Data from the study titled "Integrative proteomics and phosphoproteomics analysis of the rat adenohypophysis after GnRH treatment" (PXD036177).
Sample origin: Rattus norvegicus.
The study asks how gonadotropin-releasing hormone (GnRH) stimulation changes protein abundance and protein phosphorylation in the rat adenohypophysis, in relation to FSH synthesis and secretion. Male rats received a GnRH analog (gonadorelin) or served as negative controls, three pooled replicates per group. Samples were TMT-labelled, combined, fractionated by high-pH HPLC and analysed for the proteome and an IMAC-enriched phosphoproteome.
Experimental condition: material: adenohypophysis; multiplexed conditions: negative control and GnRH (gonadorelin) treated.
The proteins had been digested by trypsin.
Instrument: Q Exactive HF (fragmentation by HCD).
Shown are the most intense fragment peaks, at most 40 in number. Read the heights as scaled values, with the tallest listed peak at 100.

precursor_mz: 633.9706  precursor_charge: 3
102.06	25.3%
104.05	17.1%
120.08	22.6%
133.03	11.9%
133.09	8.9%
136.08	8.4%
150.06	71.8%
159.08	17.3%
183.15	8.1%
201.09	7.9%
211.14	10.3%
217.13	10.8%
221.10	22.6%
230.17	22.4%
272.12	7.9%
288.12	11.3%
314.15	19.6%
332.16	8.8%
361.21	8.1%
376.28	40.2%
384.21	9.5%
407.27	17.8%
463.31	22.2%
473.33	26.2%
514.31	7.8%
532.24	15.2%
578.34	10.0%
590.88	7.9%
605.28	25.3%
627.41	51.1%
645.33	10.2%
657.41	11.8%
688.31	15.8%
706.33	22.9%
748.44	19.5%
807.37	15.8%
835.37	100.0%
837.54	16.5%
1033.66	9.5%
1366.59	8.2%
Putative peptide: [TMT6plex]-MEDTEPFSAELLSAM
Reliability: 99%
Mods: a TMT 6/10/11-plex tag on the N-terminus
Formula: C79[13C]4H131N16[15N]O29S2
Calculated monoisotopic mass: 1898.8845 Da
Share of listed intensity explained: 60%
Backbone bonds with an ion: 7 of 14
Source protein: Guanine nucleotide-binding protein G(o) subunit alpha (Gnao1, P59215)
Location: 114-128
Protein's organism: Rattus norvegicus
Cleavage: one end was not made by the enzyme
Explained peaks: 150.06 is y1; 221.10 is y2; 361.21 is b1; 605.28 is b3; 706.33 is b4; 835.37 is b5; 1366.59 is b10; 645.33 is y6-H2O; 688.31 is b4-H2O; 807.37 is a5; 159.08 is internal SA; 201.09 is internal AE; 288.12 is internal SAE; 314.15 is internal PFS-H2O; 332.16 is internal PFS; 532.24 is internal PFSAE; 102.06 is E immonium; 104.05 is M immonium; 120.08 is F immonium; 230.17 is cleaved tag